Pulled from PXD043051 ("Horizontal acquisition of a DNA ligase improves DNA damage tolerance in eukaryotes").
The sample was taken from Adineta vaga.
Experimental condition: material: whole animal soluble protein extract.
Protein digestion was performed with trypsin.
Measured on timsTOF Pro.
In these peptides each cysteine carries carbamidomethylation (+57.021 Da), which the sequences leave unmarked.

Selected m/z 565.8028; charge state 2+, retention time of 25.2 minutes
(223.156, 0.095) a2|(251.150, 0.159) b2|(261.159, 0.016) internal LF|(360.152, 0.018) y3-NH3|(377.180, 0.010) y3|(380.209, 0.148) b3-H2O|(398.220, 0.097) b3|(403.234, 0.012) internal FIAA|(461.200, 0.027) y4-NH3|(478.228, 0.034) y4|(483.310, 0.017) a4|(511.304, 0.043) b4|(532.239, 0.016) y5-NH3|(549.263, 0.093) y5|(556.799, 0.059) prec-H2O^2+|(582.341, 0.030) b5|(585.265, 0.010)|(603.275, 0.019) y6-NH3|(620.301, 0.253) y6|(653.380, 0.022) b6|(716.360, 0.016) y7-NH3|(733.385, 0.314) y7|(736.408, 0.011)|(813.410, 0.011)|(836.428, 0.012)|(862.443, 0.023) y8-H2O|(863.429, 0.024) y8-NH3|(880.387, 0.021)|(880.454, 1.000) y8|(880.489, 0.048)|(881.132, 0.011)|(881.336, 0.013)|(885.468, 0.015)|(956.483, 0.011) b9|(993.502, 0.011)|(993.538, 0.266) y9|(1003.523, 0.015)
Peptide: HLFIAATSDR 0.99
Precursor mass error: +2.7 ppm | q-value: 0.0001 | Neutral mass: 1129.591 Da | Order not fixed by the main ion series: S8-D9